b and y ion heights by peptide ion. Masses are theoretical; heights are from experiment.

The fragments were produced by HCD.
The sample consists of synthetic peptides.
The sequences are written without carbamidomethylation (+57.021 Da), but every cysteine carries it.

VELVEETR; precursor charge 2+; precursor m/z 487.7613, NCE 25
175.119,1 y1
229.118,87 b2
267.630,1 y4²⁺
276.167,8 y2
317.164,2 y5²⁺
342.202,25 b3
373.706,9 y6²⁺
405.209,8 y3
438.227,2 y7²⁺
441.271,4 b4
534.252,48 y4
570.313,1 b5
633.320,49 y5
699.356,1 b6
746.404,100 y6
875.447,16 y7

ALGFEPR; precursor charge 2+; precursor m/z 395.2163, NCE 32
175.119,7 y1
185.128,14 b2
242.150,2 b3
272.172,58 y2
274.645,1 y4²⁺
359.698,1 y6²⁺
401.214,4 y3
548.283,9 y4
605.304,100 y5
718.388,4 y6

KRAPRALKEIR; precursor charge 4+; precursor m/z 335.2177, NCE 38
144.605,2 y2²⁺
175.119,100 y1
209.126,5 y3²⁺
285.203,4 b2
288.203,80 y2
305.201,53 b5²⁺
340.719,20 b6²⁺
350.889,3 b9³⁺
356.240,2 b3
397.261,18 b7²⁺
417.246,55 y3
453.293,8 b4
461.309,8 b8²⁺
545.341,4 y4
658.425,1 y5
793.516,1 b7

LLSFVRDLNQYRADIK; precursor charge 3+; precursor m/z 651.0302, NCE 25
147.113,8 y1
227.175,5 b2
260.197,48 y2
314.207,1 b3
446.261,1 y4
447.246,1 y7²⁺
504.267,1 y8²⁺
560.809,3 y9²⁺
602.362,1 y5
618.323,1 y10²⁺
696.373,1 y11²⁺
745.907,1 y12²⁺
753.415,1 b12²⁺
765.425,1 y6
819.442,2 y13²⁺
831.472,2 b7
846.447,100 b14²⁺
862.958,24 y14²⁺
893.484,1 y7
902.989,7 b15²⁺
919.500,4 y15²⁺

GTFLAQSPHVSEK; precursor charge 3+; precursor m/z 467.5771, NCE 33
147.113,86 y1
159.076,45 b2
300.161,15 y5²⁺
306.145,10 b3
348.687,15 y6²⁺
363.187,39 y3
392.203,13 y7²⁺
456.233,29 y8²⁺
462.256,32 y4
491.751,100 y9²⁺
548.293,46 y10²⁺
599.315,29 y5
621.828,7 y11²⁺
696.367,82 y6
783.400,81 y7
911.458,16 y8
982.495,33 y9

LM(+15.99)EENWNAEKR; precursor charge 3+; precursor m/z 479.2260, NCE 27
152.111,2 y2²⁺
175.119,8 y1
252.150,3 y4²⁺
261.127,14 b2
303.214,14 y2
309.172,4 y5²⁺
390.169,4 b3
402.212,5 y6²⁺
432.257,11 y3
459.233,13 y7²⁺
503.294,26 y4
519.212,3 b4
523.754,17 y8²⁺
588.276,100 y9²⁺
617.337,25 y5
633.255,9 b5
661.793,70 y10²⁺
803.416,7 y6
819.334,2 b6
917.459,7 y7
933.377,1 b7
1046.501,3 y8

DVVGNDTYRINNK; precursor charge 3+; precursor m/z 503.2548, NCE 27
147.113,2 y1
215.103,19 b2
261.156,2 y2
314.171,1 b3
375.199,1 y3
454.751,3 y7²⁺
488.283,1 y4
512.265,2 y8²⁺
569.286,7 y9²⁺
597.797,57 y10²⁺
624.304,2 b11²⁺
644.384,1 y5
647.331,100 y11²⁺
681.326,1 b12²⁺
696.865,1 y12²⁺
807.447,1 y6
908.495,2 y7
1023.522,1 y8
1137.565,1 y9
1194.586,1 y10

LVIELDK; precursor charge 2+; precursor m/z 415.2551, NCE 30
147.113,100 y1
213.160,26 b2
326.244,25 b3
617.350,7 y5
716.419,10 y6

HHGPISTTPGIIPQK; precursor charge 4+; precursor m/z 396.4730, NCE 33
138.066,3 b2²⁺
147.113,18 y1
186.616,8 y3²⁺
215.103,4 b4²⁺
244.126,8 b7³⁺
271.645,11 b5²⁺
275.125,32 b2
275.171,11 y2
315.161,4 b6²⁺
332.147,16 b3
365.685,3 b7²⁺
372.224,100 y3
376.737,12 y7²⁺
416.209,4 b8²⁺
485.308,14 y4
493.246,6 b10²⁺
542.283,17 b5
629.315,5 b6
655.414,11 y6
730.363,3 b7
752.466,6 y7
831.411,7 b8
985.485,10 b10

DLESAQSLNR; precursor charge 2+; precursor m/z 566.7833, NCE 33
175.119,11 y1
229.118,66 b2
289.162,15 y2
309.172,2 y5²⁺
344.690,1 y6²⁺
358.161,19 b3
388.206,1 y7²⁺
402.246,12 y3
445.193,4 b4
489.278,46 y4
509.270,1 y9²⁺
516.230,2 b5
617.337,41 y5
644.289,1 b6
688.374,38 y6
731.321,1 b7
775.406,100 y7
844.405,1 b8
904.448,64 y8

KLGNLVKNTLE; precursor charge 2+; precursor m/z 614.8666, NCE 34
148.060,47 y1
242.186,37 b2
261.145,67 y2
299.208,15 b3
362.192,5 y3
413.251,14 b4
434.274,16 b8²⁺
484.798,46 b9²⁺
526.335,39 b5
541.340,36 b10²⁺
604.330,70 y5
625.403,100 b6
703.398,25 y6
753.498,41 b7
816.483,12 y7
867.541,19 b8
930.525,5 y8
968.589,18 b9
987.547,34 y9
1081.673,3 b10
1100.631,14 y10

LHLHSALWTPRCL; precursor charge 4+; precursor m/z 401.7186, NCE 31
132.102,3 y1
251.150,27 b2
273.147,12 y4²⁺
292.133,4 y2
294.666,12 b5²⁺
320.180,1 b8³⁺
330.185,19 b6²⁺
364.234,7 b3
386.727,8 b7²⁺
448.234,12 y3
479.767,2 b8²⁺
501.293,7 b4
545.286,100 y4
588.325,3 b5
646.334,2 y5
659.362,21 b6
772.446,14 b7